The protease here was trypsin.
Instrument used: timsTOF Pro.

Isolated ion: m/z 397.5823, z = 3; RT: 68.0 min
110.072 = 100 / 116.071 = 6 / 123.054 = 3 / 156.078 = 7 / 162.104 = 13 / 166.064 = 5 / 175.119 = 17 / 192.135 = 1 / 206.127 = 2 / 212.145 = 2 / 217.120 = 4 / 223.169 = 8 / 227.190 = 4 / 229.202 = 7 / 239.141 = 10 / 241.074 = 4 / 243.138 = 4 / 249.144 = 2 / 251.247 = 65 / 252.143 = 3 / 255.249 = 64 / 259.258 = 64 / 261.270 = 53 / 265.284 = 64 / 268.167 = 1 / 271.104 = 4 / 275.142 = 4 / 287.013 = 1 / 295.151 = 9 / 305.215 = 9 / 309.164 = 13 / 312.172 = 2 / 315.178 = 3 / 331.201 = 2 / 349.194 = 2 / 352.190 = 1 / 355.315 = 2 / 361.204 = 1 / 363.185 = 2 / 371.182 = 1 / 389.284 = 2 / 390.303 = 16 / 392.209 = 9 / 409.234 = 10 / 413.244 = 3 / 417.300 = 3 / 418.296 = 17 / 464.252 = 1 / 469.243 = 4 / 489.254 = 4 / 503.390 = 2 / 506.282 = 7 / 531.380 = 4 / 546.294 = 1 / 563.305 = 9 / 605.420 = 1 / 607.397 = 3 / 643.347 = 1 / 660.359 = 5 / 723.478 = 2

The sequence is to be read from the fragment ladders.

The precursor at m/z 397.5823 with charge 3+ has a neutral mass of 1189.725 Da.

From the C-terminus, the y series, with water plus one proton (19.018) as its origin:
y1 175.119: +156.101 = R
y2 312.172: +137.053 = H
y3 409.234: +97.062 = P
y4 506.282: +97.048 = P
y5 563.305: +57.023 = G
y6 660.359: +97.054 = P
Mass difference, last y ion to MH+: 530.37 = possibly L/I + L/I, after taking off the terminal +304.21

With a proton (1.007) as the starting point, the b ladder from the N-terminus reads:
b1 418.296: +417.289 = L/I with the terminal +304.21
b2 531.380: +113.084 = L/I

Record: peptide [TMTpro]-LLPGPPHR, matched; mass 1189.726 Da, calculated. These steps cannot tell L from I.

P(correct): 99%
Peak labels:
175.12 → y1
312.17 → y2
409.23 → y3
506.28 → y4
563.31 → y5
660.36 → y6
418.30 → b1
531.38 → b2
295.15 → y2-17
392.21 → y3-17
489.25 → y4-17
390.30 → a1
503.39 → a2
268.17 → LPG internal
110.07 → imm(H)
305.22 → whole tag